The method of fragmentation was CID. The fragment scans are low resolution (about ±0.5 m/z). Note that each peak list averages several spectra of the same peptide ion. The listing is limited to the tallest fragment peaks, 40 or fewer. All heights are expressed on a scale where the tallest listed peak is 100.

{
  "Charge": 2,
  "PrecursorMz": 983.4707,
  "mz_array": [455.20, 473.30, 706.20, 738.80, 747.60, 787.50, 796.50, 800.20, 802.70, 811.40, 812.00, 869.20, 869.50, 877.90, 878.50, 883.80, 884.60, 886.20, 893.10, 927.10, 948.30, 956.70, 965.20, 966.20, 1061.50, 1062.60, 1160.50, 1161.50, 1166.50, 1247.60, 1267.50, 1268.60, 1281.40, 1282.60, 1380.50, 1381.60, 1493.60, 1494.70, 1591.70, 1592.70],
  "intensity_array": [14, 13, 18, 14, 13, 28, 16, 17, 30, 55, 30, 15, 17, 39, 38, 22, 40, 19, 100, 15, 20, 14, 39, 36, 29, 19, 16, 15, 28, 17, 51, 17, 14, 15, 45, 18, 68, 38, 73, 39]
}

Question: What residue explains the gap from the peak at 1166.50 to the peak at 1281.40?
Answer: The gap amounts to 114.90; the matching residue is aspartate (D) at residue mass 115.03.

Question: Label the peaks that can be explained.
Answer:
893.10,b16++
1591.70,y14
1493.60,b14
811.40,b15++
1267.50,b12
1380.50,y12 or b13
1592.70,y14 iso1
877.90,y15++
1061.50,y9-H2O
787.50,y14-H2O++
1166.50,y10
1062.60,y9-H2O iso1
1268.60,b12 iso1
800.20,b7
796.50,y14++
869.20,b8-H2O or y15-H2O++
455.20,b4-NH3 or y3-H2O
1281.40,y11
473.30,y3
747.60,b14++ or y13++

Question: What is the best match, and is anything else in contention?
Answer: NPYPNVDSHSGVLLQYY (very strong)